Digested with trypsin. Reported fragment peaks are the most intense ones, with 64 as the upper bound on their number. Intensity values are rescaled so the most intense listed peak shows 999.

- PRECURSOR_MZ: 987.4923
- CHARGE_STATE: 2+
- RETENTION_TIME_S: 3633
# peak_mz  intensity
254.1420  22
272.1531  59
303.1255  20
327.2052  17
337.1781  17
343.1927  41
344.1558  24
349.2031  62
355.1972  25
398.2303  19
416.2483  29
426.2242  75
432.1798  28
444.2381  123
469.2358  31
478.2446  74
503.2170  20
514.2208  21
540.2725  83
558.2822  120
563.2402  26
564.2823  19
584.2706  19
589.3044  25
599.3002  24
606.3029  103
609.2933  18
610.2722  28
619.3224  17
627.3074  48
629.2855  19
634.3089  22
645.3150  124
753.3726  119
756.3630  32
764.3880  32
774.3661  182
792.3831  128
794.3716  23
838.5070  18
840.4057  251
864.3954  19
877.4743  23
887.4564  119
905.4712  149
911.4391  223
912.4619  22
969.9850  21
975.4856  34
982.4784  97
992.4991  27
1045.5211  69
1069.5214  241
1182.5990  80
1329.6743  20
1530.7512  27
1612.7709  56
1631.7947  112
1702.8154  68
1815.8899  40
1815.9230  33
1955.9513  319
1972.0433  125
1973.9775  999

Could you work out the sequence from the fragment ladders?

The neutral mass is 1972.970 Da for the 2+ precursor at m/z 987.4923.

y ladder, starting at 19.018 for water plus a proton, read from the C-terminus:
y 349.2031: +330.1853 = an open gap
y 478.2446: +129.0415 = E
y 606.3029: +128.0583 = Q
y 753.3726: +147.0697 = F
y 840.4057: +87.0331 = S
y 911.4391: +71.0334 = A
y 982.4784: +71.0393 = A
y 1069.5214: +87.0430 = S
y 1182.5990: +113.0776 = L/I
y 1329.6743: +147.0753 = F
y 1530.7512: +201.0769 = maybe N + S; order not shown
y 1631.7947: +101.0435 = T
y 1702.8154: +71.0207 = A
From the final y ion to the full peptide (MH+): 271.16 = an open gap

b series, N-terminal residue first, counted from a proton (1.007):
b 343.1927: +342.1854 = maybe R + W; order not shown
b 444.2381: +101.0454 = T
b 558.2822: +114.0441 = N
b 645.3150: +87.0328 = S
b 792.3831: +147.0681 = F
b 905.4712: +113.0881 = L/I
b 992.4991: +87.0279 = S

These singly charged ions give only part of the sequence: (271.16 Da)ATNSFLSAASFQE(330.1853 Da). Each L may be isoleucine.

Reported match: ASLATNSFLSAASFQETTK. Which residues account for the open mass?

271.16 Da is ASL, whose residues add up to 271.153.
330.1853 Da is TTK, whose residues add up to 330.190.
The peptide's calculated mass is 1972.974 Da.

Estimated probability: 99%
Annotated peaks: y3 = 349.2031, y4 = 478.2446, y5 = 606.3029, y6 = 753.3726, y7 = 840.4057, y8 = 911.4391, y9 = 982.4784, y10 = 1069.5214, y11 = 1182.5990, y12 = 1329.6743, y14 = 1530.7512, y15 = 1631.7947, y16 = 1702.8154, y17 = 1815.9230, b4 = 343.1927, b5 = 444.2381, b6 = 558.2822, b7 = 645.3150, b8 = 792.3831, b9 = 905.4712, b10 = 992.4991, b5-18 = 426.2242, b6-18 = 540.2725, b7-18 = 627.3074, b8-18 = 774.3661, b9-18 = 887.4564, b10-17 = 975.4856, b11-18 = 1045.5211, a5 = 416.2483, a8 = 764.3880, a9 = 877.4743, p = 1973.9775, int(TNS) = 303.1255